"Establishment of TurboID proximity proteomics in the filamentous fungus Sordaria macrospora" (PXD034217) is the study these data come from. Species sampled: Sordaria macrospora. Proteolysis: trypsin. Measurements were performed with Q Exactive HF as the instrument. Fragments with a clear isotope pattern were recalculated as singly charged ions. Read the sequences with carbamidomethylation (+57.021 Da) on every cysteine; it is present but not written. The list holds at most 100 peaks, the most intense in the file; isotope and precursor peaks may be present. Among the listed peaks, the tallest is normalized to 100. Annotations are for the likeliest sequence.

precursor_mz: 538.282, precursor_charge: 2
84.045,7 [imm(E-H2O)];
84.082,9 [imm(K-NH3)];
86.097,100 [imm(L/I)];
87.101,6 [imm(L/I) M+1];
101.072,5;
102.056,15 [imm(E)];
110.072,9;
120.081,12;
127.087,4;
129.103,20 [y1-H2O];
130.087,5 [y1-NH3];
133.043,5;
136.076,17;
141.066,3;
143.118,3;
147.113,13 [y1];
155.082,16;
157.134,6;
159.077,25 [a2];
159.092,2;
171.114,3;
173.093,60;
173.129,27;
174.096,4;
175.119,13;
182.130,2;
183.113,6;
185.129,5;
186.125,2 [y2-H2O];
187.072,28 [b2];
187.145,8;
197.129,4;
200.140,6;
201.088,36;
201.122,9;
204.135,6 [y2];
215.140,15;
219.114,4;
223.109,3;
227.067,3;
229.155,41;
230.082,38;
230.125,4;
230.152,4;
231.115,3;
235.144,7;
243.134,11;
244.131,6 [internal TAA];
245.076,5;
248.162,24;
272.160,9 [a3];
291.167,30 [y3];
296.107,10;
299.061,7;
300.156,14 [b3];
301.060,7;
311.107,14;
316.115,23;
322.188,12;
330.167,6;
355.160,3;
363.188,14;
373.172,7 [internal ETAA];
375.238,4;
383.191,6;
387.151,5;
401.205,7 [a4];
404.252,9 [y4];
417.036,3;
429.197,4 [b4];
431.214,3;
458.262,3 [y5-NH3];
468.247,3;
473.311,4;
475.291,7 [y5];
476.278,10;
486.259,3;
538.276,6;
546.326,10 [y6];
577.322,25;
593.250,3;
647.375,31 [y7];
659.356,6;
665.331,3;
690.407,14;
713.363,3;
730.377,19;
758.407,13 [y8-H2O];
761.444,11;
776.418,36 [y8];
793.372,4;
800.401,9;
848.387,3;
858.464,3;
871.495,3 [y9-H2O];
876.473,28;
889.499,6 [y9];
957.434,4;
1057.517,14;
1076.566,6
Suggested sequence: DAIETAAISGK - 0.99
Elemental formula: C45H78N12O18; Backbone bonds with an ion: 9 of 10; Protein match: Clathrin heavy chain (SMACR_05963, A0A8S8ZQY1); Measured neutral mass: 1074.549 Da